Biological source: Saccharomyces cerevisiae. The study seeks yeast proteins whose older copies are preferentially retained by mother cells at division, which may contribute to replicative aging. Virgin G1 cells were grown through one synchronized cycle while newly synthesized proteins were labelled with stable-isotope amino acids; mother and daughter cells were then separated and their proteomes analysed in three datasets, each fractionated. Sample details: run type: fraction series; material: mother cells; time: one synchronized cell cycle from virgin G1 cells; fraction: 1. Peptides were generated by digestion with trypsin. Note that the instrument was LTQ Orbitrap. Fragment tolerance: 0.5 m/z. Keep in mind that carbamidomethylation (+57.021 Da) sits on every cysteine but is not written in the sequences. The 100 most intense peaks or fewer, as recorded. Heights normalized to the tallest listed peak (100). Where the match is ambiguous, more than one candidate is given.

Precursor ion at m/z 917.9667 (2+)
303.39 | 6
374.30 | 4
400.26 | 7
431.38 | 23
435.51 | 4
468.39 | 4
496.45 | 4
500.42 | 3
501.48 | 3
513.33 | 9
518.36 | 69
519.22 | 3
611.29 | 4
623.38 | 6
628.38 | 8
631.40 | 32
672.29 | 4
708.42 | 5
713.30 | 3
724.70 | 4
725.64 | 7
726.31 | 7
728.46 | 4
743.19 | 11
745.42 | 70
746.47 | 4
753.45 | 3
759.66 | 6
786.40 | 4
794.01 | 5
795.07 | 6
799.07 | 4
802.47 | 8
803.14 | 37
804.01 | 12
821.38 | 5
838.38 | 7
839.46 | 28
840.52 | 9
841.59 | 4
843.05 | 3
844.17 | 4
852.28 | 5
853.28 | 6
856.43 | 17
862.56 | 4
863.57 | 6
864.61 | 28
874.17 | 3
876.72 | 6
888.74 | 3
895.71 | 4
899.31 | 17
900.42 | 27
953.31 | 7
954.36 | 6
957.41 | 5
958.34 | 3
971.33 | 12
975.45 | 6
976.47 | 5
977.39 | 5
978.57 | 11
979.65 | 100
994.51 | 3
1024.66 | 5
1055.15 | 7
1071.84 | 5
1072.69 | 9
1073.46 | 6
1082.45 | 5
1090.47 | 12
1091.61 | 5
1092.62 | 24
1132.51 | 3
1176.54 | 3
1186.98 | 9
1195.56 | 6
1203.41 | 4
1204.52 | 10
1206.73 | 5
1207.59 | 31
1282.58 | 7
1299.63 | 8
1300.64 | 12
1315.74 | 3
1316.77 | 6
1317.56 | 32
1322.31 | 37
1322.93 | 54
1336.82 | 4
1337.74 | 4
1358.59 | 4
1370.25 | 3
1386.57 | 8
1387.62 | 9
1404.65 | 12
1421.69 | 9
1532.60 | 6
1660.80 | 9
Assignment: IDANVDDIDLNISGAQR[+6.0201]
P(correct): 0.90
Mods: a heavy SILAC label on R17; Molecular formula: C69[13C]6H125N23O30; Theoretical neutral mass: 1833.9164 Da; Precursor error: +1.3 ppm; Bond coverage: 6 of 16; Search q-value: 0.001; From protein: Integral membrane protein SED5 (SED5, Q01590); Residues: 290-306; Precursor neutral mass: 1833.919 Da
Fragment ions: y8 (864.61), y9 +D (979.65), y10 +I (1092.62), y11 +D (1207.59), y12 +D (1322.93), y13 +V (1421.69), b5 (513.33), b6 +D (628.38), b7 +D (743.19), b8 +I (856.43), b9 +D (971.33), y13-NH3 (1404.65), b6-NH3 (611.29), b7-NH3 (726.31), b8-H2O (838.38), b8-NH3 (839.46), b9-H2O (953.31), b8-NH3 iso1 (840.52)